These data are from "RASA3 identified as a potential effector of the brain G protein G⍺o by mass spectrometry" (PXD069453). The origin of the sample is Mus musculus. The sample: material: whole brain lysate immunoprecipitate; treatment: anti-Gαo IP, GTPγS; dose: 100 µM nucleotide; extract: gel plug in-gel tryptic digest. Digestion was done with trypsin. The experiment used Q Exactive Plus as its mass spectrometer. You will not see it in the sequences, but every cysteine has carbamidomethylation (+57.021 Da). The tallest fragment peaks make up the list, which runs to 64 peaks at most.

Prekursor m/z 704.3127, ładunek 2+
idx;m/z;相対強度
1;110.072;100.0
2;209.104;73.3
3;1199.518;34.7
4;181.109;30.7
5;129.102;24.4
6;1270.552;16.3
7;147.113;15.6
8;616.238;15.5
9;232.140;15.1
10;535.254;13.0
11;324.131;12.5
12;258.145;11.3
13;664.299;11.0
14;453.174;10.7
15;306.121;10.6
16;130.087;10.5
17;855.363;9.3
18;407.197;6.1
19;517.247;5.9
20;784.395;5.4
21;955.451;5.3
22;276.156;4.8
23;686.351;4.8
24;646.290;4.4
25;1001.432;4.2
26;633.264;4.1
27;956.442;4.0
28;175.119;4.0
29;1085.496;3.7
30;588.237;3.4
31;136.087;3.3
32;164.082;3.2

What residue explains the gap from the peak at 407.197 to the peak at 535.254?
For a gap of 128.057, the match is glutamine (Q), with residue mass 128.059.

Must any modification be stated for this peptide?
The answer is yes: deamidation on Q4.

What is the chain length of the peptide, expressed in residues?
Peptide length = 11 residues.

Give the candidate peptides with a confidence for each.
HADQ(deam)YKEQMEK [very strong, 99%]

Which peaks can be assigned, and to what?
immonium H = 110.072, b2 = 209.104, y9 = 1199.518, a2 = 181.109, y1-H2O = 129.102, y10 = 1270.552, y1 = 147.113, b5 = 616.238, y4 = 535.254, b3 = 324.131, y2-H2O = 258.145, y5 = 664.299, b4 = 453.174, b3-H2O = 306.121, y1-NH3 = 130.087, b7-H2O = 855.363, y3 = 407.197, y4-H2O = 517.247, y7 = 955.451, y2 = 276.156, y5-H2O = 646.290, b8 = 1001.432

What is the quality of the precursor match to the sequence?
From the calculated m/z, 704.3141, an error of -2.0 ppm follows.

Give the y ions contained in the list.
y1, y2, y3, y4, y5, y7, y9 and y10.

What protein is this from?
Myosin-10 (Myh10, Q61879), residues 1864 to 1874.

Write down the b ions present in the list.
b2, b3, b4, b5 and b8.